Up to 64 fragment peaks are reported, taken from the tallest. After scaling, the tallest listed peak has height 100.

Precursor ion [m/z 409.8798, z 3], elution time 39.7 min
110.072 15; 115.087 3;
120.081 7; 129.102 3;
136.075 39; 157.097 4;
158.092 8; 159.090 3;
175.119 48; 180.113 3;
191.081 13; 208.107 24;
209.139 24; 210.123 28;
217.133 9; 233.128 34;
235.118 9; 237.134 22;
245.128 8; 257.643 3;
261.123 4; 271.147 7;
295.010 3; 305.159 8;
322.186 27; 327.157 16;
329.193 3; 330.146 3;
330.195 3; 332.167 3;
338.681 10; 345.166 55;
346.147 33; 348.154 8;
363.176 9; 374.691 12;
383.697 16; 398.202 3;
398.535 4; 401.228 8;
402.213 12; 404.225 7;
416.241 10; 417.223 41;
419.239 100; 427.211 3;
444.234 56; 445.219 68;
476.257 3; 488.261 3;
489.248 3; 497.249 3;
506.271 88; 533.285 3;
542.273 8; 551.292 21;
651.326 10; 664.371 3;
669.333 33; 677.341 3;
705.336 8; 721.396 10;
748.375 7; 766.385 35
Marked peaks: 175.12 [y1], 322.19 [y2], 419.24 [y3], 210.12 [y3++], 506.27 [y4], 669.33 [y5], 766.39 [y6], 383.70 [y6++], 363.18 [b3], 158.09 [y1-NH3], 305.16 [y2-NH3], 401.23 [y3-H2O], 402.21 [y3-NH3], 488.26 [y4-H2O], 489.25 [y4-NH3], 245.13 [y4-NH3++], 651.33 [y5-H2O], 748.38 [y6-H2O], 374.69 [y6-H2O++], 208.11 [b2-H2O], 345.17 [b3-H2O], 346.15 [b3-NH3], 444.23 [b4-H2O], 445.22 [b4-NH3], 542.27 [b5-NH3], 271.15 [b5-H2O++], 705.34 [b6-NH3], 209.14 [internal HV-CO], 233.13 [internal PY-CO], 235.12 [internal PH], 237.13 [internal HV], 261.12 [internal PY], 330.15 [internal PYS-H2O], 348.15 [internal PYS], 497.25 [internal HVPY], 110.07 [H immonium], 120.08 [F immonium], 136.08 [Y immonium]
ID: QPHVPYSPFR
Confidence in the match: 0.99
Competing matches: nothing close
Modifications: none
Theoretical neutral mass: 1226.6196 Da
Intensity explained: 83%
Bond coverage: 7 of 9

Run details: Species sampled: Homo sapiens. Frag. method: HCD.